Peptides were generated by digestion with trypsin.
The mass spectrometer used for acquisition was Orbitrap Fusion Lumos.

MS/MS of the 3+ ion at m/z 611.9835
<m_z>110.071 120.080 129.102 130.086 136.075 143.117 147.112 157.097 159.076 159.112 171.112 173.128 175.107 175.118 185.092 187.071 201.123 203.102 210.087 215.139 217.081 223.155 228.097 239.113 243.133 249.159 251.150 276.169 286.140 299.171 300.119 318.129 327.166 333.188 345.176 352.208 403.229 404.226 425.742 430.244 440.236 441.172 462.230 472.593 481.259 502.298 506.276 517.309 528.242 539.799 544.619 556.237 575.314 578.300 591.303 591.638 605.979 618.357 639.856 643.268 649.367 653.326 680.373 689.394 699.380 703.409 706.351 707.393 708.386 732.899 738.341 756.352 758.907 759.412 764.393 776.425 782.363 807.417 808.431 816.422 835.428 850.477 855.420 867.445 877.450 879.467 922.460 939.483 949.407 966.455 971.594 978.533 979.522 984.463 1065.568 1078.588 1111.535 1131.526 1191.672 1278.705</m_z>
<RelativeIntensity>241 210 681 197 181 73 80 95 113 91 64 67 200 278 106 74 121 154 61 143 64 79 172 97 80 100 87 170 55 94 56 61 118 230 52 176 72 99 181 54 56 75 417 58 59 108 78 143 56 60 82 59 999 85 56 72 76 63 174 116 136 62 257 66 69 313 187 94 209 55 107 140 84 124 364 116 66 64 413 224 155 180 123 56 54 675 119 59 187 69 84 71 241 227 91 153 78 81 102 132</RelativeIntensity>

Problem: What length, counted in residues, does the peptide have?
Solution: 16 residues.

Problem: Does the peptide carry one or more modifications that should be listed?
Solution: No reportable modification.

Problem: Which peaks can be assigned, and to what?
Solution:
110.071,H immonium
120.080,F immonium
173.128,int. SL-CO
175.107,a2
175.118,y1
185.092,b2-H2O
201.123,int. SL
203.102,b2
215.139,int. LE-CO
217.081,int. TD
239.113,int. TH
243.133,int. LE
300.119,b3-H2O
318.129,b3
333.188,y3
352.208,y6^2
425.742,y7^2
441.172,int. DTHS
462.230,y4
481.259,y8-H2O^2
506.276,y13^3
528.242,a5
539.799,y9^2
544.619,y14^3
556.237,b5
575.314,y5
578.300,y15^3
605.979,precursor-H2O^3
639.856,y11^2
643.268,b6
699.380,y12-H2O^2
703.409,y6
708.386,y12^2
738.341,b7-H2O
756.352,b7
758.907,y13^2
759.412,y13^2+i
807.417,y14-H2O^2
816.422,y14^2
850.477,y7
855.420,b8
966.455,b9-H2O
979.522,y8
984.463,b9
1078.588,y9
1131.526,b10
1191.672,y10
1278.705,y11

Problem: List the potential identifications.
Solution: TTDTHSLVEFKLETGR - 0.99
Likely interfering peptide: ASSVAQYLQTR/2 at m/z 612.32, with b2 159.076, y2 276.169, b4 345.176, y3 404.226, y4 517.309, y5 680.373, y6 808.431, y7 879.467, y8 978.533, y9 1065.568